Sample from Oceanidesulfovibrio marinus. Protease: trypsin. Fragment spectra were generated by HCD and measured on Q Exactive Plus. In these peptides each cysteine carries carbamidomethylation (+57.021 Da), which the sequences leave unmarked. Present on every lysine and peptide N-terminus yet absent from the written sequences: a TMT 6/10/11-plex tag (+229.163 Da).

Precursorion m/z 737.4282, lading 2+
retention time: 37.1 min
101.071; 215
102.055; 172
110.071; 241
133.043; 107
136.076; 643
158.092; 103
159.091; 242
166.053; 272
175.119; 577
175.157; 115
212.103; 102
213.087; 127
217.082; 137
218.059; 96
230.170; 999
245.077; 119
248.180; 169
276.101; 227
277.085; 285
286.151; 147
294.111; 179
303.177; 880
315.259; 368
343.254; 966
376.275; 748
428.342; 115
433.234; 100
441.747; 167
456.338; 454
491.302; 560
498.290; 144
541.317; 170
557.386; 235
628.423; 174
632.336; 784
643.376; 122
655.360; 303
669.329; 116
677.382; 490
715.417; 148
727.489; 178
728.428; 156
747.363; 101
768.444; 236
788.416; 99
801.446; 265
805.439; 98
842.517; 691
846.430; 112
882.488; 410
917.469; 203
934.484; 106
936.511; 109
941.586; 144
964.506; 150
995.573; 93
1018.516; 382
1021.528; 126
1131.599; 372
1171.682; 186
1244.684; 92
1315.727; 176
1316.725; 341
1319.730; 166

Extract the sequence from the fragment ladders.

In neutral form, the 2+ precursor at m/z 737.4282 has a mass of 1472.842 Da.

y ions, from the C-terminus, starting at water plus a proton (19.018):
y1 175.119: +156.101 = R
y2 303.177: +128.058 = Q
y? 632.336: +329.159 = an open gap
y? 747.363: +115.027 = D
y? 846.430: +99.067 = V
y? 917.469: +71.039 = A
y? 1018.516: +101.047 = T
y? 1131.599: +113.083 = L/I
Last y ion to MH+: 342.25 = L/I with the terminal +229.16

b ladder (N-terminus first), start = proton (1.007):
b1 343.254: +342.247 = L/I with the terminal +229.16
b2 456.338: +113.084 = L/I
b3 557.386: +101.048 = T
b4 628.423: +71.037 = A
b5 727.489: +99.066 = V
b6 842.517: +115.028 = D
b7 941.586: +99.069 = V
b9 1171.682: +230.096 = a gap that could be E + T, or M + V
Delta (MH+ - H2O - last b): 284.16 = a gap that could be Q + R

From these steps alone: LLTAVDV<230.096>QR. Read L as L or I.

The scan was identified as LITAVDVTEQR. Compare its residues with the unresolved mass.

230.096 = TE (calculated 230.090)
The peptide's calculated mass is 1472.840 Da.

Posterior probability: 99%
Assignments: 175.119 -> y1; 303.177 -> y2; 632.336 -> y5; 747.363 -> y6; 846.430 -> y7; 917.469 -> y8; 1018.516 -> y9; 1131.599 -> y10; 343.254 -> b1; 456.338 -> b2; 557.386 -> b3; 628.423 -> b4; 727.489 -> b5; 842.517 -> b6; 941.586 -> b7; 1171.682 -> b9; 158.092 -> y1-NH3; 286.151 -> y2-NH3; 315.259 -> a1; 428.342 -> a2; 728.428 -> precursor-H2O++; 101.071 -> Imm-Q; 102.055 -> Imm-E; 230.170 -> tag ion